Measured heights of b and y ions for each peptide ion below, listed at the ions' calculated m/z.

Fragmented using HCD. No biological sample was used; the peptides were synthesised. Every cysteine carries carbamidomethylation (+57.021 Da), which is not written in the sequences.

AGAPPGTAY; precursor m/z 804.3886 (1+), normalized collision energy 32
129.0659	1	b2
182.0812	1	y1
200.1030	2	b3
253.1183	1	y2
297.1557	4	b4
354.1660	1	y3
394.2085	1	b5
411.1874	1	y4
451.2299	2	b6
508.2402	19	y5
552.2776	5	b7
605.2930	100	y6
623.3148	3	b8
676.3301	1	y7

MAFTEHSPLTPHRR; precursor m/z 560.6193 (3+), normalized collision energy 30
175.1190	12	y1
203.0849	22	b2
283.1695	4	y4 2+
331.2201	1	y2
350.1533	6	b3
438.7617	7	y7 2+
451.1973	2	b8 2+
451.2010	2	b4
468.2790	5	y3
482.2778	17	y8 2+
550.8073	34	y9 2+
615.3286	25	y10 2+
665.8524	61	y11 2+
675.3190	1	b12 2+
739.3866	100	y12 2+
774.9052	43	y13 2+
804.3345	1	b7
876.5162	1	y7

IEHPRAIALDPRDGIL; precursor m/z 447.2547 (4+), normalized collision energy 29
132.1019	100	y1
243.1339	13	b2
245.1860	3	y2
335.6978	8	y6 2+
352.6956	5	b6 2+
380.1928	18	b3
409.2376	9	b7 2+
444.7561	21	b8 2+
501.2982	6	b9 2+
514.6110	18	b14 3+
552.3057	10	b15 3+
558.8116	50	b10 2+
670.3882	9	y6
771.4128	25	b14 2+
772.4388	11	y14 2+
888.5050	6	b8
1116.6160	7	b10

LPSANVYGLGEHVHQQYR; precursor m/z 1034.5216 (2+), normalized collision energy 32
175.1190	14	y1
211.1441	9	b2
298.1761	7	b3
338.1823	9	y2
369.2133	6	b4
466.2408	24	y3
483.2562	19	b5
577.2785	6	y9 2+
582.3246	22	b6
594.2994	24	y4
662.3312	11	y11 2+
731.3583	64	y5
743.8629	16	y12 2+
745.3879	6	b7
793.3972	14	y13 2+
802.4094	9	b8
830.4268	22	y6
850.4186	17	y14 2+
885.9371	19	y15 2+
915.4935	4	b9
929.4532	20	y16 2+
967.4857	36	y7
977.9796	81	y17 2+
1096.5283	11	y8
1101.5575	5	b11
1153.5497	68	y9
1238.6165	14	b12
1266.6338	20	y10
1323.6553	91	y11
1337.6848	12	b13
1474.7438	9	b14
1486.7186	100	y12
1585.7870	20	y13
1699.8300	16	y14
1857.8990	16	y16

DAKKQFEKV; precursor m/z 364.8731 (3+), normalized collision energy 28
118.0863	40	y1
187.0713	22	b2
246.1812	52	y2
261.6497	4	y4 2+
286.1635	4	b5 2+
315.1663	6	b3
359.6978	3	b6 2+
375.2238	25	y3
389.7265	25	y6 2+
424.2191	9	b7 2+
443.2613	16	b4
453.7740	100	y7 2+
488.2665	31	b8 2+
489.2926	48	y8 2+
522.2922	40	y4
571.3198	10	b5
650.3508	12	y5
718.3882	5	b6
778.4457	19	y6
847.4308	13	b7

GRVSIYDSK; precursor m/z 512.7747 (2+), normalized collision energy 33
147.1128	17	y1
214.1299	3	b2
234.1448	65	y2
313.1983	1	b3
338.6925	1	b6 2+
349.1718	6	y3
396.2060	1	b7 2+
400.2303	3	b4
512.2351	4	y4
625.3192	1	y5
676.3777	12	b6
712.3512	3	y6
791.4046	100	b7
811.4196	3	y7
878.4366	11	b8

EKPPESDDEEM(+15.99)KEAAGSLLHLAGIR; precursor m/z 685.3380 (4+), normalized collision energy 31
175.1190	19	y1
258.1448	8	b2
333.7059	36	y6 2+
345.2245	13	y3
355.1976	7	b3
390.2480	8	y7 2+
416.2616	33	y4
479.2842	3	y14 3+
518.8167	10	y10 2+
528.2960	15	y15 3+
529.3456	31	y5
554.3353	9	y11 2+
589.8538	13	y12 2+
614.3243	18	y17 3+
652.2534	15	b11 2+
654.3751	22	y13 2+
666.4045	38	y6
718.4226	12	y14 2+
720.0197	7	y20 3+
779.4886	9	y7
795.3848	43	y22 3+
827.7357	100	y23 3+
1036.6262	10	y10

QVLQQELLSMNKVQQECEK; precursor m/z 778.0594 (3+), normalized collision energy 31
147.1128	29	y1
228.1343	82	b2
276.1554	15	y2
341.2183	34	b3
436.1860	42	y3
469.2769	7	b4
524.7582	14	y8 2+
565.2286	26	y4
581.7797	21	y9 2+
647.2999	18	y10 2+
690.8159	71	y11 2+
693.2872	27	y5
747.3580	47	y12 2+
803.9000	43	y13 2+
868.4213	64	y14 2+
920.4142	73	y7
932.4506	100	y15 2+
996.4799	29	y16 2+
1048.5092	18	y8
1053.0220	69	y17 2+
1162.5521	28	y9
1293.5925	20	y10
1380.6246	44	y11
1493.7086	15	y12

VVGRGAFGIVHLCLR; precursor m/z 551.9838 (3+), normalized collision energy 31
175.1190	14	y1
199.1441	4	b2
288.2030	5	y2
344.2005	1	b7 2+
349.6920	95	y5 2+
372.7112	6	b8 2+
399.2262	33	y6 2+
412.2667	3	b4
429.2532	8	b9 2+
448.2337	36	y3
455.7682	4	y7 2+
478.7874	3	b10 2+
484.2789	5	y8 2+
540.3253	5	b6
547.3169	34	b11 2+
557.8131	2	y9 2+
561.3177	90	y4
593.3317	2	y10 2+
603.8589	10	b12 2+
621.8424	4	y11 2+
683.8743	6	b13 2+
687.3937	6	b7
698.3766	100	y5
728.4037	20	y13 2+
740.4163	2	b14 2+
744.4152	54	b8
777.9379	13	y14 2+
797.4451	28	y6
857.4992	60	b9
910.5291	1	y7
956.5676	51	b10
967.5506	2	y8

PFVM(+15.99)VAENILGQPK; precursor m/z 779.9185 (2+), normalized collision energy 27
147.1128	18	y1
244.1656	100	y2
245.1284	51	b2
344.1969	30	b3
429.2456	27	y4
491.2323	36	b4
542.3297	12	y5
590.3007	31	b5
608.3237	7	y11 2+
657.8579	11	y12 2+
661.3378	12	b6
731.3922	8	y13 2+
769.4567	13	y7
790.3804	8	b7
898.4993	21	y8
969.5364	56	y9
1017.5074	12	b9
1068.6047	42	y10
1130.5914	7	b10
1215.6401	30	y11
1314.7086	20	y12
1315.6715	27	b12